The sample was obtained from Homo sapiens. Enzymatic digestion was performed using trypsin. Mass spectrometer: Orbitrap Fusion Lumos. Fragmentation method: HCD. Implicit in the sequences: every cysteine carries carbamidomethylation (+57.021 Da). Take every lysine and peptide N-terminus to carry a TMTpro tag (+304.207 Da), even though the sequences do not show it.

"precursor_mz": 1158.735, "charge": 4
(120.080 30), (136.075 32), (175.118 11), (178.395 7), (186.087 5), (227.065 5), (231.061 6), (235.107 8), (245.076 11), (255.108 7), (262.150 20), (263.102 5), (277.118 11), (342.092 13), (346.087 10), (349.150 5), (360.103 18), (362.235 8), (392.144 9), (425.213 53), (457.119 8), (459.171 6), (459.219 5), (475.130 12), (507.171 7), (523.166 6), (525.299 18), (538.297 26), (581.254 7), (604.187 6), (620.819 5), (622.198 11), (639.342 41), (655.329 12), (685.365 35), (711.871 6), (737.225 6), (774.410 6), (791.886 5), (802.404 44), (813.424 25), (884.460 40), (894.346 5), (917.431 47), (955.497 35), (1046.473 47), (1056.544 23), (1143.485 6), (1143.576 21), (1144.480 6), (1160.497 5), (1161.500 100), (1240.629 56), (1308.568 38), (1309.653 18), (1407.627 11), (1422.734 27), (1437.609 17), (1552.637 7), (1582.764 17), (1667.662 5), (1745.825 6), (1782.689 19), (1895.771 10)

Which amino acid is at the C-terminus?
Arginine, written R.

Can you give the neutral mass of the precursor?
Applying (m/z − 1.00728) × 4 yields 4630.911 Da.

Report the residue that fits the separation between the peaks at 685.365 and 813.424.
The distance between the peaks is 128.059, which fits the residue mass of glutamine (Q), 128.059.

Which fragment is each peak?
imm(F): 120.080
imm(Y): 136.075
y1: 175.118
internal GQ: 186.087
internal DE-H2O: 227.065
internal DD: 231.061
internal DF-CO: 235.107
internal DE: 245.076
y2: 262.150
internal DF: 263.102
internal FE: 277.118
internal DED-H2O: 342.092
internal DDD: 346.087
internal YGQ: 349.150
internal DED: 360.103
b1: 362.235
internal EDF: 392.144
y3: 425.213
internal DDDL: 459.171
internal EDDD: 475.130
internal DEDF: 507.171
internal YDED: 523.166
b2: 525.299
y4: 538.297
y11++: 620.819
b3: 639.342
y12-H3PO4++: 655.329
y5: 685.365
y13-H3PO4++: 711.871
a4: 774.410
y14-H3PO4++: 791.886
b4: 802.404
y6: 813.424
y7: 884.460
b5: 917.431
y8: 955.497
b6: 1046.473
y9: 1056.544
b7-H2O: 1143.485
y10: 1143.576
b7-NH3: 1144.480
b7: 1161.500
y11: 1240.629
b8: 1308.568
y12-H3PO4: 1309.653
y12: 1407.627
y13-H3PO4: 1422.734
b9: 1437.609
b10: 1552.637
y14-H3PO4: 1582.764
b11: 1667.662
y15-H3PO4: 1745.825
b12: 1782.689
b13: 1895.771

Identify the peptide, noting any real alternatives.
{"GYNYDEDFEDDDLYGQSVEDDYCIS(ph)PSTAAQFIYSR": "almost certain"}

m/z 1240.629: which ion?
That's y11 at m/z 1240.629, in other words the last 11 residues (PSTAAQFIYSR), charge 1+.

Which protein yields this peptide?
HBS1-like protein (HBS1L, Q9Y450), residues 9 to 44.